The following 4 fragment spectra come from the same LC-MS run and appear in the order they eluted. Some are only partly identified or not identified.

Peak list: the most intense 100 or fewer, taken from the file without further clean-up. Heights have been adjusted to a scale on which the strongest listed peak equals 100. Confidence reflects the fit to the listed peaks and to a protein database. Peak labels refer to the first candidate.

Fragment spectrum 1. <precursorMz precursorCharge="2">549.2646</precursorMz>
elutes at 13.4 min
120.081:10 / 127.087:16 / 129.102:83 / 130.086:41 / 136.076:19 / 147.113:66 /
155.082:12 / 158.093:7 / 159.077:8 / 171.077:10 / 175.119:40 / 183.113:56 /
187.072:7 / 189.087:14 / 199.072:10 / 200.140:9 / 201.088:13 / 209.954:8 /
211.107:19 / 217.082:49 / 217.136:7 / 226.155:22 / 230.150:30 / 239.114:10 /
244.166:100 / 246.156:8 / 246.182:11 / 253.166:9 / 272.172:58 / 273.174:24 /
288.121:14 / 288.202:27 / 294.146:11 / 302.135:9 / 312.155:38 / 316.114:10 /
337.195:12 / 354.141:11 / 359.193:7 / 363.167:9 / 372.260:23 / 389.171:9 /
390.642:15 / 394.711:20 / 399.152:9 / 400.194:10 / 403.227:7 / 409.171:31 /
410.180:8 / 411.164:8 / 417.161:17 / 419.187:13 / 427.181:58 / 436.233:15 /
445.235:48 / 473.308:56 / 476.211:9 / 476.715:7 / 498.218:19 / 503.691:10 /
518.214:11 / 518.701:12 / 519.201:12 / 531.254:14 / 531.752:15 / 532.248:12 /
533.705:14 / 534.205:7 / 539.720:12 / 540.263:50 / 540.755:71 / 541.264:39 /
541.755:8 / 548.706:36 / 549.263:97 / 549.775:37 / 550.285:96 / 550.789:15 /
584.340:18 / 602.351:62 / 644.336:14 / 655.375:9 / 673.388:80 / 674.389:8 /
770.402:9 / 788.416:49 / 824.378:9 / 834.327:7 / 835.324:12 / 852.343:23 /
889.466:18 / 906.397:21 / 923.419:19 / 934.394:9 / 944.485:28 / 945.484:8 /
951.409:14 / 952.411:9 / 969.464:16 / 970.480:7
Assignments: 147.113 (y1), 246.182 (y2), 969.464 (y9), 852.343 (b8), 951.409 (b9), 129.102 (y1-H2O), 130.086 (y1-NH3), 834.327 (b8-H2O), 835.324 (b8-NH3), 934.394 (b9-NH3), 158.093 (a2), 923.419 (a9), 540.263 (prec-H2O++), 540.755 (prec-NH3++), 549.263 (prec++), 952.411 (b9 M+1)
Candidate peptides:
* QGQDNLSSVK, carrying a sodium ion in place of a proton (+21.982 Da) at an undetermined site (confidence 0.30)

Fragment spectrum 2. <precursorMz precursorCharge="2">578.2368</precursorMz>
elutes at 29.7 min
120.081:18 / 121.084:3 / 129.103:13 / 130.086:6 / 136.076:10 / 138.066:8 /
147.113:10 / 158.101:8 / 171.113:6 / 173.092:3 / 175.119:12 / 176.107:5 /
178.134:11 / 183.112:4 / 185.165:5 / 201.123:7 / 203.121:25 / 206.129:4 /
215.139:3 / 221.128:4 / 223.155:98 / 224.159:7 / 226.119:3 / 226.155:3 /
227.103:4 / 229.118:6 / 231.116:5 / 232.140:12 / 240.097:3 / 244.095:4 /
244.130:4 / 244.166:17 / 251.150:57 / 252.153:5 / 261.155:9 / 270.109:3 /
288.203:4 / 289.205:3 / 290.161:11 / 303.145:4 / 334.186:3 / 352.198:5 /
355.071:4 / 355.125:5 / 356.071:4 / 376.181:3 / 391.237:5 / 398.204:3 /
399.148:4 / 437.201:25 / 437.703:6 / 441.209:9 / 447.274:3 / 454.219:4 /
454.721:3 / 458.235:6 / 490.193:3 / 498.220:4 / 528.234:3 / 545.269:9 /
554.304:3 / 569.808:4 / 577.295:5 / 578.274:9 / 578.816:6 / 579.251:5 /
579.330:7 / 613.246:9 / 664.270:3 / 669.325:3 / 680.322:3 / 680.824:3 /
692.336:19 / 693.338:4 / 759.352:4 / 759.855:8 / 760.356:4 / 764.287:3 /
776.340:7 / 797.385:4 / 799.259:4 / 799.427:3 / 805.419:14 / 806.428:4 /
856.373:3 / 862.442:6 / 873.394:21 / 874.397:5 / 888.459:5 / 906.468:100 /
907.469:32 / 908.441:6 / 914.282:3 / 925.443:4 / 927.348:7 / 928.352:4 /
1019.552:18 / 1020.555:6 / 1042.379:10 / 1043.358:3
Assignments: 147.113 (y1), 764.287 (y6), 927.348 (y7), 1042.379 (y8), 229.118 (b2), 129.103 (y1-H2O), 130.086 (y1-NH3), 244.130 (y2-H2O), 270.109 (y4-NH3++), 201.123 (a2), 136.076 (Imm-Y), 928.352 (y7 M+1)
Candidate peptides:
* IDYGEYMDK + a sodium ion in place of a proton (+21.982 Da) (site open) (confidence 0.40)

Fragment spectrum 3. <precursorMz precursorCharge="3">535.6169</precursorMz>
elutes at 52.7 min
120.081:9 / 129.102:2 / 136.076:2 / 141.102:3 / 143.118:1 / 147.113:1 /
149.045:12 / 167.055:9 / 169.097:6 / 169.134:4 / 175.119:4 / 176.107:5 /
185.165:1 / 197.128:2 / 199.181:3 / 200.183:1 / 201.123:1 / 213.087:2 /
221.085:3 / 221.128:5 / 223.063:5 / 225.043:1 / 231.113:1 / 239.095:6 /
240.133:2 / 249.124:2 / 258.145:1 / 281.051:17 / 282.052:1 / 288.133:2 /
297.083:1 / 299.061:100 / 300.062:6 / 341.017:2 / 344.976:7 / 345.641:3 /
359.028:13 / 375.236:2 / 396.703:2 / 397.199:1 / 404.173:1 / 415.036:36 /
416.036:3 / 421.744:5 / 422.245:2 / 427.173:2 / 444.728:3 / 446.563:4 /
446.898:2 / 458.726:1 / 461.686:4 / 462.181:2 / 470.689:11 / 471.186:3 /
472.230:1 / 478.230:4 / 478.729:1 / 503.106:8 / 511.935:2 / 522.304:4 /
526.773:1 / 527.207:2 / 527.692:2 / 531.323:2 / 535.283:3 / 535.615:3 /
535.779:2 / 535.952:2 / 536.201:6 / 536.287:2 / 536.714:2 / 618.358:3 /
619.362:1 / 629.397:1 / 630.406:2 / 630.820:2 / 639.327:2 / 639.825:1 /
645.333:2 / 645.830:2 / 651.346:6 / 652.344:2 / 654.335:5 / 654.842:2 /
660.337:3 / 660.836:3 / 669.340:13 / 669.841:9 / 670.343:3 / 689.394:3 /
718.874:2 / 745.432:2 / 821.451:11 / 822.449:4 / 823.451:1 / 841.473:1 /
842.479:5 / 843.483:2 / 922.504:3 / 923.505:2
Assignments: 175.119 (y1), 375.236 (y3), 531.323 (y5), 618.358 (y6), 689.394 (y7), 669.340 (y13++), 446.563 (y13+++), 718.874 (y14++), 511.935 (y15+++), 169.097 (b2), 660.337 (y13-H2O++), 141.102 (a2), 535.615 (prec+++), 446.898 (y13+++ M+1), 535.952 (prec+++ M+1), 536.287 (prec+++ M+2), 619.362 (y6 M+1), 660.836 (y13-H2O++ M+1), 669.841 (y13++ M+1), 670.343 (y13++ M+2)
Candidate peptides:
* APVPASELLASGVLSR and a calcium ion in place of two protons (+37.947 Da), position not fixed by the fragments (confidence 0.40)

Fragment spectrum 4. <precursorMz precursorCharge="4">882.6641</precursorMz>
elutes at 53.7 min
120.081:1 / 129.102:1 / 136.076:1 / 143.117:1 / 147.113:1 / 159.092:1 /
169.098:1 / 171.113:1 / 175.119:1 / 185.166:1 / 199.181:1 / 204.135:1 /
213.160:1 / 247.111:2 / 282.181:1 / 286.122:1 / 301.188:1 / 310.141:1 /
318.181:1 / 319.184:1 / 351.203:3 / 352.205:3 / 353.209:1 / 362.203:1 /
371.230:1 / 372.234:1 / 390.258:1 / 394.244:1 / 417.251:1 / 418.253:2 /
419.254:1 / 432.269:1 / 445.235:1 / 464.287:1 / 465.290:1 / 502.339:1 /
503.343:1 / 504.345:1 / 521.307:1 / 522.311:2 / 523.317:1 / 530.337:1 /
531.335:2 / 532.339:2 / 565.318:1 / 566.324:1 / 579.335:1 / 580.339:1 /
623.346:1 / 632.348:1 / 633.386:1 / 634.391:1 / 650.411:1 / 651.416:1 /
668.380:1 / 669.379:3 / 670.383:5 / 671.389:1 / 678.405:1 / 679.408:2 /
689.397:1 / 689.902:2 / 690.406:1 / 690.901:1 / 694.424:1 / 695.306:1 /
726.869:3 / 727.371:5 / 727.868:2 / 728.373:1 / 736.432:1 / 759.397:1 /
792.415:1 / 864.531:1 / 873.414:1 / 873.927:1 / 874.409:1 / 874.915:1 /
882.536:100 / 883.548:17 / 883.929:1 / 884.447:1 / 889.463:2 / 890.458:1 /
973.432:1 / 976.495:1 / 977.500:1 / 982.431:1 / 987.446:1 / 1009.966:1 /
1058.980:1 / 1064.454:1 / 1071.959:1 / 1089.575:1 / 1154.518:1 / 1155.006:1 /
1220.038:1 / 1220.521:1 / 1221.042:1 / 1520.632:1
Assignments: 147.113 (y1), 204.135 (y2), 362.203 (y4), 792.415 (y8), 889.463 (y9), 445.235 (y9++), 976.495 (y10), 1089.575 (y11), 171.113 (b2), 1154.518 (b22++), 1220.038 (b23++), 129.102 (y1-H2O), 973.432 (b19-NH3++), 1071.959 (b21-H2O++), 143.117 (a2), 120.081 (Imm-F), 977.500 (y10 M+1)
Candidate peptides:
* GISEDSHLESLQDVGQSAAPTFMISPETVTGTGK with a potassium ion in place of a proton (+37.956 Da) (unlocalised) (confidence 0.40)

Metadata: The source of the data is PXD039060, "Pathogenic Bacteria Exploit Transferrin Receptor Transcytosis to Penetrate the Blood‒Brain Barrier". The sample was prepared from Homo sapiens. The study asks how meningitis-causing bacteria (NMEC, GBS and SPN) cross the blood-brain barrier, testing whether bacteria-containing vesicles fuse with transferrin receptor vesicles to allow transcytosis in human brain microvascular endothelial cells. Bacteria-containing vesicles were isolated magnetically from infected cells for proteomic analysis. The sample: strain: HBMEC (human brain microvascular endothelial cells). Digest: trypsin. Data were collected with HCD fragmentation on Q Exactive HF.